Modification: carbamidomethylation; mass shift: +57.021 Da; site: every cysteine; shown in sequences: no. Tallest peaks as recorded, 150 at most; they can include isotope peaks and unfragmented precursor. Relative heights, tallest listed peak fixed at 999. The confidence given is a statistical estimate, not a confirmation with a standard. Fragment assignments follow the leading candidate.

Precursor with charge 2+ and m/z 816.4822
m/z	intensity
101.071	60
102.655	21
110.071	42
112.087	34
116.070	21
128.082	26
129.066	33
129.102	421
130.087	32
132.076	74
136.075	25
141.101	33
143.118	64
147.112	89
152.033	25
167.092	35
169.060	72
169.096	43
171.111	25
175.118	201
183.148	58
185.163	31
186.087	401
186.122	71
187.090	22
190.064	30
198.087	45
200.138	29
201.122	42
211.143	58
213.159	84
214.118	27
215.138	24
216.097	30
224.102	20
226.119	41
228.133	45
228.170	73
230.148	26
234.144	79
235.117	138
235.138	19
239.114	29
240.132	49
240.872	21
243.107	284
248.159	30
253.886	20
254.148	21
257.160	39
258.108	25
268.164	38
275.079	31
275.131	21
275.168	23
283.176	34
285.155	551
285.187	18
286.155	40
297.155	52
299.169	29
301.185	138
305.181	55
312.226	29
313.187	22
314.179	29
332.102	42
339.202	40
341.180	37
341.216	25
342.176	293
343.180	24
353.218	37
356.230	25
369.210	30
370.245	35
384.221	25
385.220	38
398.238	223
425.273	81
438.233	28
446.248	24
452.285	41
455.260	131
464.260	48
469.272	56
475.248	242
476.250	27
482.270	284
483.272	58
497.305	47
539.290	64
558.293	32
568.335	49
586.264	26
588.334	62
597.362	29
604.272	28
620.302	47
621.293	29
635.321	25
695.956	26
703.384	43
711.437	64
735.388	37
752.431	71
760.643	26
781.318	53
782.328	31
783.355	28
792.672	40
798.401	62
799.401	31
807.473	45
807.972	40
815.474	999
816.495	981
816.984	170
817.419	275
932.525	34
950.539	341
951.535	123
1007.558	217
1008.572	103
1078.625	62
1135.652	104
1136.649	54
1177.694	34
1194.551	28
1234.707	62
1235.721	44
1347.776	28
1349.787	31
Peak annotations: none made
Putative IDs: no reliable match
Neutral mass: 1630.950 Da

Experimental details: The proteins had been digested by trypsin. Recorded with HCD fragmentation (instrument: Q Exactive HF).